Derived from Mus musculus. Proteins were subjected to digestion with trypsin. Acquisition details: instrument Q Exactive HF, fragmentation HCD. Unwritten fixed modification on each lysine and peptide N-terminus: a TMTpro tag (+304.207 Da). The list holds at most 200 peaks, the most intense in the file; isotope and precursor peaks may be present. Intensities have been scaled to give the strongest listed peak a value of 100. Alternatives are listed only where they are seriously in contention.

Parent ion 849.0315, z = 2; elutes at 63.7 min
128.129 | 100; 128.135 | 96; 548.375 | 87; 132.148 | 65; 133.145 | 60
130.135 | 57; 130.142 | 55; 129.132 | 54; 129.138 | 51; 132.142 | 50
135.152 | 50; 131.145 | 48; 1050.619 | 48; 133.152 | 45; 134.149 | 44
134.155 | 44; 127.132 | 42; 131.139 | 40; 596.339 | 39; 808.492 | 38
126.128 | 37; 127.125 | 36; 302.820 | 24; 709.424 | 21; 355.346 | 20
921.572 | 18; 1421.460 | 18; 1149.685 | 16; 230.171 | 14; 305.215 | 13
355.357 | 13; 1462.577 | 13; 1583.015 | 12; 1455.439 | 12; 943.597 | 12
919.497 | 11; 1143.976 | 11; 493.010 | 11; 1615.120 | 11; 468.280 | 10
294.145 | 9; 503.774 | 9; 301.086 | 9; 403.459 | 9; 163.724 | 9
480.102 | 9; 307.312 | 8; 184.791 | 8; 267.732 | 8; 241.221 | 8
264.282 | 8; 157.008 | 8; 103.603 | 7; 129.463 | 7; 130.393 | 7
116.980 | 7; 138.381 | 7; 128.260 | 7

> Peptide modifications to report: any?
Modifications to report: none.

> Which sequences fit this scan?
YQLVLEVPK 0.99

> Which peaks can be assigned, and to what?
548.375 (y2+), 468.280 (b1+), 596.339 (b2+), 709.424 (b3+), 808.492 (b4+), 921.572 (b5+), 1050.619 (b6+), 1149.685 (b7+), 305.215 (intact tag), 126.128 (tag reporter), 127.125 (tag reporter), 127.132 (tag reporter), 128.129 (tag reporter), 128.135 (tag reporter), 129.132 (tag reporter), 129.138 (tag reporter), 130.135 (tag reporter), 130.142 (tag reporter), 131.139 (tag reporter), 131.145 (tag reporter), 132.142 (tag reporter), 132.148 (tag reporter), 133.145 (tag reporter), 133.152 (tag reporter), 134.149 (tag reporter), 134.155 (tag reporter), 135.152 (tag reporter)

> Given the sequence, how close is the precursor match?
That is an error of +3.8 ppm, since the calculated m/z is 849.0283.

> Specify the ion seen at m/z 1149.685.
m/z 1149.685 is identified as b7+, representing the first 7 residues (YQLVLEV), charge 1+.

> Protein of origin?
Protein-arginine deiminase type-4 (Padi4, Q9Z183), residues 197 to 205.

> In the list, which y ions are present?
y2.